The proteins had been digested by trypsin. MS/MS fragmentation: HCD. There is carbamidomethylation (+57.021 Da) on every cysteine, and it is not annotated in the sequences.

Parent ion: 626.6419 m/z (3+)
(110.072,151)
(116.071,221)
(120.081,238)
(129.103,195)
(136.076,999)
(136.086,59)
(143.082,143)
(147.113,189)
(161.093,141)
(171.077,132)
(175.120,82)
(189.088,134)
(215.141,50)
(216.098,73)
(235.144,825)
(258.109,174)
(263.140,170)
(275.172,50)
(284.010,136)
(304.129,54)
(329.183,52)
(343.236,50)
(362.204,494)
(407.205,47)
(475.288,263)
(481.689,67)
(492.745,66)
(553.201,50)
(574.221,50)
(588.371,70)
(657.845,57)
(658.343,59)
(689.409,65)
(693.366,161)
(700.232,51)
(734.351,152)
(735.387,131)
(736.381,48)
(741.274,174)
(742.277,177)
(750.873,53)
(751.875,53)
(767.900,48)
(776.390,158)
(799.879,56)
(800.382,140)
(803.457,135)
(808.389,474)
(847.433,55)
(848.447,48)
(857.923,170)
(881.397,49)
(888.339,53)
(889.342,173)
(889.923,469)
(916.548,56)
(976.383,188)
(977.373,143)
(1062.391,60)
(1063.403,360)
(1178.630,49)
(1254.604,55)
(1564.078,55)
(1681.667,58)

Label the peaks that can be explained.
y1 147.113
y2 275.172
y3 362.204
y4 475.288
y5 588.371
y7 803.457
y8 916.548
y11++ 657.845
y12++ 693.366
y13++ 750.873
y14++ 808.389
y15++ 889.923
b2 263.140
b8++ 481.689
y1-H2O 129.103
y14-CH4SO++ 776.390
y14-NH3++ 799.879
y15-CH4SO++ 857.923
a2 235.144
internal TL 215.141
internal NT 216.098
internal LNT 329.183
imm. H 110.072
imm. Y 136.076
y11++ isotope 658.343

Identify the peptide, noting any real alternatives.
VYDDAHNM[+15.9949]LNTLISQK (confidence 99%)